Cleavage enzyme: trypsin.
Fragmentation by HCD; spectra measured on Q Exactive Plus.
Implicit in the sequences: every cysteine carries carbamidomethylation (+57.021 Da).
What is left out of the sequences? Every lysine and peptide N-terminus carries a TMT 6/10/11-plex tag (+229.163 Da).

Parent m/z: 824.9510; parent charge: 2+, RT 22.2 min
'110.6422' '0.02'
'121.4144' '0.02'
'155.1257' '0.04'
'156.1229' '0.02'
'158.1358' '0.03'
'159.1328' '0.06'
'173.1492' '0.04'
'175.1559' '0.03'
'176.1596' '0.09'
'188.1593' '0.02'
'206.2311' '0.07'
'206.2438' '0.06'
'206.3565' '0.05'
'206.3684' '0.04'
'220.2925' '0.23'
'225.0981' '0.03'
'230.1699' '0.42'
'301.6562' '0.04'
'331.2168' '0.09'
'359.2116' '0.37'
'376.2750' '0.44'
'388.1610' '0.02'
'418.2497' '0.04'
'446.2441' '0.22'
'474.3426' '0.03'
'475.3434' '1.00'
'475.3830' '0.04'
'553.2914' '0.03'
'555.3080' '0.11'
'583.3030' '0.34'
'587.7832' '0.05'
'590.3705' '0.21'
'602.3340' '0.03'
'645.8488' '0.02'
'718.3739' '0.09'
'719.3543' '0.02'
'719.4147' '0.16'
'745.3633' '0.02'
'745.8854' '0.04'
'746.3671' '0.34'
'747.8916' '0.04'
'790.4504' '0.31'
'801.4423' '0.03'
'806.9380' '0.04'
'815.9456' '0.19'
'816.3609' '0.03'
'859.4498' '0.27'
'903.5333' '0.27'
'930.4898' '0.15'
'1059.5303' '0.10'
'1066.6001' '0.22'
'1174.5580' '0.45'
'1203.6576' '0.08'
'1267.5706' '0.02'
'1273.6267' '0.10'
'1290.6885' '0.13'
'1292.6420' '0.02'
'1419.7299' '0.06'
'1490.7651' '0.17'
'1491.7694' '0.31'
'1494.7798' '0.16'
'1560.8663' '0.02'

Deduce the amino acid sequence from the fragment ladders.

The 2+ precursor at m/z 824.9510 corresponds to a neutral mass of 1647.887 Da.

y ladder, starting at 19.018 for water plus a proton, read from the C-terminus:
y1 376.2750: +357.2572 = K(+229.16)
y2 475.3434: +99.0684 = V
y3 590.3705: +115.0271 = D
y4 719.4147: +129.0442 = E
y5 790.4504: +71.0357 = A
y6 903.5333: +113.0829 = L/I
y7 1066.6001: +163.0668 = Y
y8 1203.6576: +137.0575 = H
y9 1290.6885: +87.0309 = S
The whole peptide (MH+) lies 358.21 above the last y ion, matching E with the terminal +229.16

b series from the N-terminal end, starting value H+ (1.007):
b1 359.2116: +358.2043 = E with the terminal +229.16
b2 446.2441: +87.0325 = S
b3 583.3030: +137.0589 = H
b4 746.3671: +163.0641 = Y
b5 859.4498: +113.0827 = L/I
b6 930.4898: +71.0400 = A
b7 1059.5303: +129.0405 = E
b8 1174.5580: +115.0277 = D
b9 1273.6267: +99.0687 = V
Whole peptide (MH+, less water) minus the last b ion: 357.26 = K(+229.16)

The peptide that matches is ESHYLAEDVK, with a calculated mass of 1647.887 Da. The masses do not tell L from I, so that choice is not read from the ladders.

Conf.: near certain
Identified fragments: 475.3434 y2, 1174.5580 b8, 376.2750 y1, 230.1699 cleaved tag, 359.2116 b1, 583.3030 b3, 746.3671 b4, 790.4504 y5, 859.4498 b5, 903.5333 y6, 1066.6001 y7, 446.2441 b2, 590.3705 y3, 815.9456 prec-H2O++, 719.4147 y4, 930.4898 b6, 1290.6885 y9, 555.3080 a3, 1059.5303 b7, 1273.6267 b9, 718.3739 a4, 331.2168 a1, 1203.6576 y8, 587.7832 b8++, 418.2497 a2, 225.0981 int. SH, 602.3340 y8++, 388.1610 int. SHY, 645.8488 y9++